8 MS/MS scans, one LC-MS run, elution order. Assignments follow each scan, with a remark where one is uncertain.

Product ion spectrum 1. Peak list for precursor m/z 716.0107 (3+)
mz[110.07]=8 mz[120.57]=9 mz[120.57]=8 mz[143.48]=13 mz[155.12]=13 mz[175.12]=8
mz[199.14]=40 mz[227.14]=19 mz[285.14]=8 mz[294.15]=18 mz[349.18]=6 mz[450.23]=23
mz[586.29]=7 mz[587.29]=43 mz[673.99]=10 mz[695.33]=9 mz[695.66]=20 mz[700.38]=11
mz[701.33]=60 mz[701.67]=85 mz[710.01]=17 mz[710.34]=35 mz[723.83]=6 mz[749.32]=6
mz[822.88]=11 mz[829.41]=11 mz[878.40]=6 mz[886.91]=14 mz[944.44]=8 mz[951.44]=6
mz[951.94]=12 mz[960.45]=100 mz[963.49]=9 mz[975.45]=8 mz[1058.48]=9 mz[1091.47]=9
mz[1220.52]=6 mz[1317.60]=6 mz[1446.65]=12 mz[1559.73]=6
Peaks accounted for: {"y1": 175.12, "y3": 349.18, "y4": 450.23, "y5": 587.29, "y5(2+)": 294.15, "y6": 700.38, "y7": 829.41, "y8": 944.44, "y9": 1058.48, "y10(2+)": 586.29, "y14(2+)": 822.88, "y15(2+)": 886.91, "y16(2+)": 960.45, "b2": 227.14, "b8": 975.45, "b11": 1317.60, "b12": 1446.65, "b12(2+)": 723.83, "b13": 1559.73, "y5-H2O(2+)": 285.14, "y15-NH3(2+)": 878.40, "y16-H2O(2+)": 951.44, "y16-NH3(2+)": 951.94, "a2": 199.14, "p-H2O(3+)": 710.01, "p-NH3(3+)": 710.34, "H immonium": 110.07}
Proposed peptide: [Delta:H(2)C(2)]-TVFQSRDDINDEIHTSSR
ID confidence: more likely than not, 80%
Observed mass: 2145.010 Da

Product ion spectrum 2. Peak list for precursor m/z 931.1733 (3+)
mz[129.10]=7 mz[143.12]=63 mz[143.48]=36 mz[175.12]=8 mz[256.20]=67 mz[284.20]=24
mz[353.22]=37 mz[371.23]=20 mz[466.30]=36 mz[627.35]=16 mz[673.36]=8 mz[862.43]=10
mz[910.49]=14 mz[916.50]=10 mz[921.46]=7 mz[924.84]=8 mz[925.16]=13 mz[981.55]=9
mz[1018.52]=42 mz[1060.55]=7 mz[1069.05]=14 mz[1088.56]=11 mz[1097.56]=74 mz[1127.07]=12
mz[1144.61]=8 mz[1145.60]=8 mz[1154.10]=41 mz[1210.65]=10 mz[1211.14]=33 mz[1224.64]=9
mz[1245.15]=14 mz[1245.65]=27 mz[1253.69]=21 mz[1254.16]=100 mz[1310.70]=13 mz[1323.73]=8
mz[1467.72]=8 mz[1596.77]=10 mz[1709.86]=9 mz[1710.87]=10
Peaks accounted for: -
Proposed peptide: no confident match
Observed mass: 2790.498 Da

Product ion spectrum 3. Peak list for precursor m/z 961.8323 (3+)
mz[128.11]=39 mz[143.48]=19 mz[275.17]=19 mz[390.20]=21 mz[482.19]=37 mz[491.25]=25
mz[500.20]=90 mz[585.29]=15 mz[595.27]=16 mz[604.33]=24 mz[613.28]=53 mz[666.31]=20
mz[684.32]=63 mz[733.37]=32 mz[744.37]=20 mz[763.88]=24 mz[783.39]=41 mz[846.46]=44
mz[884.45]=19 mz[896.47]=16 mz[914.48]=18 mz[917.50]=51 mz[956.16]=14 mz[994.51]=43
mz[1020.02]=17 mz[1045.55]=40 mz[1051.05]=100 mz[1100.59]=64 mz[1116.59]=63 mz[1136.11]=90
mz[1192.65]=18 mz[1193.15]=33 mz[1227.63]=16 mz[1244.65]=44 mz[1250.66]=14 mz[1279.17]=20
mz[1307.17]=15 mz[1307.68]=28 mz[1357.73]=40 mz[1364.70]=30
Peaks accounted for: {"y3": 275.17, "y4": 390.20, "y5": 491.25, "y6": 604.33, "y7": 733.37, "y8": 846.46, "y9": 917.50, "y10": 1045.55, "y11": 1116.59, "y12": 1244.65, "y13": 1357.73, "y18(2+)": 994.51, "y19(2+)": 1051.05, "y20(2+)": 1100.59, "y21(2+)": 1136.11, "y22(2+)": 1192.65, "y25(2+)": 1307.17, "b14(2+)": 763.88, "y12-NH3": 1227.63, "p-NH3(3+)": 956.16, "y22(2+) 13C": 1193.15, "y25(2+) 13C": 1307.68}
Proposed peptide: [Carbamyl]-LNGGDIAVLC[Carbamidomethyl]QDKVLQAQALELTDAGK
ID confidence: about even, 40%
Observed mass: 2882.475 Da

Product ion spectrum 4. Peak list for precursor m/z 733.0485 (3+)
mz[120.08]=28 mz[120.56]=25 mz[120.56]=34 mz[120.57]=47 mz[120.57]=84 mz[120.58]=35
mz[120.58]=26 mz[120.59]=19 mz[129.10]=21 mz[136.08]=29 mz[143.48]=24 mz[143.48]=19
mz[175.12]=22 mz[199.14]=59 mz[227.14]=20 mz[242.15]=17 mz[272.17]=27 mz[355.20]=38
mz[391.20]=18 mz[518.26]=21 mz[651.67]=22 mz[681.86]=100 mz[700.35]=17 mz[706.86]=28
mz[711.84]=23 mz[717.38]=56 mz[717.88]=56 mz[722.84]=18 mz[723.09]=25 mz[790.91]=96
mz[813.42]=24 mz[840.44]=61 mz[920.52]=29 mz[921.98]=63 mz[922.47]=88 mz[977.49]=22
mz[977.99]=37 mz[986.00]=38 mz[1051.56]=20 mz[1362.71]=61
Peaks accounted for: {"y1": 175.12, "y7": 920.52, "y8": 1051.56, "y11": 1362.71, "y11(2+)": 681.86, "y12(2+)": 717.38, "y13(2+)": 790.91, "y14(2+)": 840.44, "y15(2+)": 921.98, "y16(2+)": 986.00, "b2": 227.14, "b3": 355.20, "b4": 518.26, "y16-NH3(2+)": 977.49, "a2": 199.14, "internal-IQ": 242.15, "internal-QYV": 391.20, "F immonium": 120.08, "Y immonium": 136.08, "y12(2+) 13C": 717.88, "y15(2+) 13C": 922.47, "y16-NH3(2+) 13C": 977.99}
Proposed peptide: [Acetyl]-AIQYVFAPDVMEKDFLLR
ID confidence: more likely than not, 65%
Observed mass: 2196.124 Da

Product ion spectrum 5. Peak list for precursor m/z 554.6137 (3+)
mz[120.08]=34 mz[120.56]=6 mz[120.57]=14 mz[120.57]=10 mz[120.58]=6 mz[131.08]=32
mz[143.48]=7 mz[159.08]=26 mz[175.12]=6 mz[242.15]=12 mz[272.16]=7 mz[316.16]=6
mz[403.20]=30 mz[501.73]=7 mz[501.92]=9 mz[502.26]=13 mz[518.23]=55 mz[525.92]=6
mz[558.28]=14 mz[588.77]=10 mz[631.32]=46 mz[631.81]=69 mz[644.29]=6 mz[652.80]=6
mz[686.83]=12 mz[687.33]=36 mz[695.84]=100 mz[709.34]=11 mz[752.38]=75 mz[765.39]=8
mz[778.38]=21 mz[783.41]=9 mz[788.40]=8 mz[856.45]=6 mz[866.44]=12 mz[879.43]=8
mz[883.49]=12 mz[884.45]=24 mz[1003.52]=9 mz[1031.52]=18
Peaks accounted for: -
Proposed peptide: no peptide assigned
Observed mass: 1660.819 Da

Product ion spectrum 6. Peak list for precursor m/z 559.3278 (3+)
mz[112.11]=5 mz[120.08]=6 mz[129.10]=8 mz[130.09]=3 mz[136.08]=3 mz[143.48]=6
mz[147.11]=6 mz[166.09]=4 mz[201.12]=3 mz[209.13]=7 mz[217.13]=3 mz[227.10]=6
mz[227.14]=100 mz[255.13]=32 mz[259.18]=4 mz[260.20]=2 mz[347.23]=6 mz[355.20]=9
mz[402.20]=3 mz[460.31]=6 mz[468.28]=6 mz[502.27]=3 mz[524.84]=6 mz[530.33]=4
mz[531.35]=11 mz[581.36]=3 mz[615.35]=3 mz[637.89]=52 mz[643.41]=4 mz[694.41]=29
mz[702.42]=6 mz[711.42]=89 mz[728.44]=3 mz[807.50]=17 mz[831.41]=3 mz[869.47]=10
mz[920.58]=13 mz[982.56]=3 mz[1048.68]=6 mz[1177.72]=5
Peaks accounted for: {"y1": 147.11, "y2": 260.20, "y3": 347.23, "y4": 460.31, "y5": 531.35, "y6": 694.41, "y7": 807.50, "y8": 920.58, "y9": 1048.68, "y9(2+)": 524.84, "y10": 1177.72, "y11(2+)": 637.89, "y12(2+)": 711.42, "b2": 255.13, "b3": 402.20, "b7": 869.47, "b8": 982.56, "y1-H2O": 129.10, "y1-NH3": 130.09, "y12-H2O(2+)": 702.42, "a2": 227.14, "internal-LS": 201.12, "internal-PE": 227.10, "internal-PEK": 355.20, "internal-PEKL": 468.28, "internal-FPEK": 502.27, "internal-PEKLI": 581.36, "F immonium": 120.08, "Y immonium": 136.08}
Proposed peptide: [Delta:H(2)C(2)]-DIFPEKLIYALSIK
ID confidence: highly likely, 85%
Theoretical neutral mass: 1674.9596 Da | Precursor error: +1.1 ppm | Backbone bonds with an ion: 12 of 13 | Protein's organism: Caenorhabditis elegans | Observed mass: 1674.962 Da

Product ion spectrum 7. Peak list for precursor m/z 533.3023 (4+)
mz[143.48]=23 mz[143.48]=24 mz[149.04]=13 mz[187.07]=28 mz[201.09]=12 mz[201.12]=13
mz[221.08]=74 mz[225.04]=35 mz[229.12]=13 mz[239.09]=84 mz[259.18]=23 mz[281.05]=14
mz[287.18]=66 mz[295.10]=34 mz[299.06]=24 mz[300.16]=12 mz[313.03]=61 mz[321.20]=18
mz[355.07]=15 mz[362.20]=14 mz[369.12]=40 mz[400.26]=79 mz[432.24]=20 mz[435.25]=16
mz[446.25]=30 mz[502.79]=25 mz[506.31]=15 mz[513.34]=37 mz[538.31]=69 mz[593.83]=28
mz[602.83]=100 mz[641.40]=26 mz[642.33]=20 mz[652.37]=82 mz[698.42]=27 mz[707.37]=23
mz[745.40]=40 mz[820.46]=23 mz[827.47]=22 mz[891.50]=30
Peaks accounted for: {"y4": 432.24, "y6": 707.37, "y7": 820.46, "y8": 891.50, "y8(2+)": 446.25, "y9(2+)": 502.79, "y10(2+)": 538.31, "y11(2+)": 602.83, "y12(2+)": 652.37, "y12(3+)": 435.25, "y14(2+)": 745.40, "b2": 287.18, "b3": 400.26, "b4": 513.34, "b5": 641.40, "b6": 698.42, "b7": 827.47, "y10-CH4SO(2+)": 506.31, "y11-H2O(2+)": 593.83, "a2": 259.18, "internal-GE": 187.07, "internal-EA": 201.09, "internal-EV-CO": 201.12, "internal-EV": 229.12, "internal-VEA": 300.16}
Proposed peptide: [Delta:H(2)C(2)]-FLILQGEVEAIALM[Oxidation]KPTSK
ID confidence: highly likely, 90%
Theoretical neutral mass: 2129.1806 Da | Precursor error: -0.2 ppm | Backbone bonds with an ion: 13 of 18 | Protein's organism: Caenorhabditis elegans | Observed mass: 2129.180 Da

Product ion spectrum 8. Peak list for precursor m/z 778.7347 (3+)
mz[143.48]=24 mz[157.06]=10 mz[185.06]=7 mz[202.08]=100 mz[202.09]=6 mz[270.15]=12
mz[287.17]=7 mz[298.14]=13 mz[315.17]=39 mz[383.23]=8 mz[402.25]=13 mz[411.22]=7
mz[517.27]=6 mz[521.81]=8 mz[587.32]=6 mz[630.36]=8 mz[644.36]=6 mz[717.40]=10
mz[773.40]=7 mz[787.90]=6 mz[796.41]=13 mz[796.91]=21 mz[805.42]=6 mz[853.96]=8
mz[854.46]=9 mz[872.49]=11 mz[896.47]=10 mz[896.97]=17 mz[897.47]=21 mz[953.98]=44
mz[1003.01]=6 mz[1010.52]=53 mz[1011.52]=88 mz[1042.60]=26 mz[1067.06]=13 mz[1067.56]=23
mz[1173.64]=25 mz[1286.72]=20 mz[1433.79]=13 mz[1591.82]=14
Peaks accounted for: {"y3": 402.25, "y4": 517.27, "y5": 630.36, "y7": 872.49, "y9": 1042.60, "y9(2+)": 521.81, "y13(2+)": 805.42, "y15(2+)": 896.47, "y16(2+)": 953.98, "y17(2+)": 1010.52, "y18(2+)": 1067.06, "b2": 202.08, "b3": 315.17, "y13-H2O": 1591.82, "y13-H2O(2+)": 796.41, "b2-NH3": 185.06, "b3-NH3": 298.14, "b4-NH3": 411.22, "a3": 287.17, "y13-H2O(2+) 13C": 796.91, "y15(2+) 13C": 896.97, "y15(2+) 13C2": 897.47, "y18(2+) 13C": 1067.56}
Proposed peptide: SNILDS[Dehydrated]IC[Carbamidomethyl]FIM[Oxidation]GINKLDNIR
ID confidence: about even, 55%
Observed mass: 2333.182 Da

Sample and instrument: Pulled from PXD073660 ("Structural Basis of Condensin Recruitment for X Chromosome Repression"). In terms of species, the sample is from Caenorhabditis elegans. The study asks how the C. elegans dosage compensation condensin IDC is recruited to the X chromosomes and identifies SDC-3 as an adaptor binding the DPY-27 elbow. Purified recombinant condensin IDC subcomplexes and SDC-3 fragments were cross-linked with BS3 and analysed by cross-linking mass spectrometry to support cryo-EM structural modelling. Experimental condition: treatment: BS3 cross-linking; dose: 0.5 mM BS3; extract: in-gel trypsin digest of cross-linked bands. Proteins were proteolysed with trypsin. The spectra were recorded on Orbitrap Ascend.